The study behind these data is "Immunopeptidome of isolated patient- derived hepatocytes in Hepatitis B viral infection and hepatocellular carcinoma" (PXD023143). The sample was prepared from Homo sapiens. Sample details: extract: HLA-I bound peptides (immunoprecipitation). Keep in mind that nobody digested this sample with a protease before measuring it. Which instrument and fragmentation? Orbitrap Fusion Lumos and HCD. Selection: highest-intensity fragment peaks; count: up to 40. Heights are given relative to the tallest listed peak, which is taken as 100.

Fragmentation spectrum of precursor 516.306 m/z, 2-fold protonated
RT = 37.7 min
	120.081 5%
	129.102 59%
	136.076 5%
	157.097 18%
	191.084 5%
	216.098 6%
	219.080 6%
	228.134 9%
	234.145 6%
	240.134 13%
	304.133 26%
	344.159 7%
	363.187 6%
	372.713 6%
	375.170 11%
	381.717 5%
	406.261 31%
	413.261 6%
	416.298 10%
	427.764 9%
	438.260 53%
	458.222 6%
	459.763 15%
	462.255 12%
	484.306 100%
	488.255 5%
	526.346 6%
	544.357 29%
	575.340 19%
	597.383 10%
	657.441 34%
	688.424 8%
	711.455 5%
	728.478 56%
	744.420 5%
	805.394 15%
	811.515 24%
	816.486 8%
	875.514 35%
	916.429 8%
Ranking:
1. GVM(ox)ALQRKL, probability 99%
Monoisotopic mass: 1030.5957 Da
Matched intensity: 76%
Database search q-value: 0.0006
Taxon: Homo sapiens
Precursor neutral mass: 1030.597 Da
Stretches of unproven order: G1-V2, R7-L9
Ions assigned: [(129.102, "a2"), (157.097, "b2"), (191.084, "internal M(ox)A-CO"), (219.080, "internal M(ox)A"), (240.134, "b3-CH4SO"), (304.133, "b3"), (375.170, "b4"), (406.261, "y7-CH4SO++"), (413.261, "internal QRK"), (416.298, "y3"), (438.260, "y7++"), (484.306, "p-CH4SO++"), (488.255, "b5"), (526.346, "y4-H2O"), (544.357, "y4"), (657.441, "y5"), (711.455, "y6-NH3"), (728.478, "y6"), (811.515, "y7-CH4SO"), (875.514, "y7")]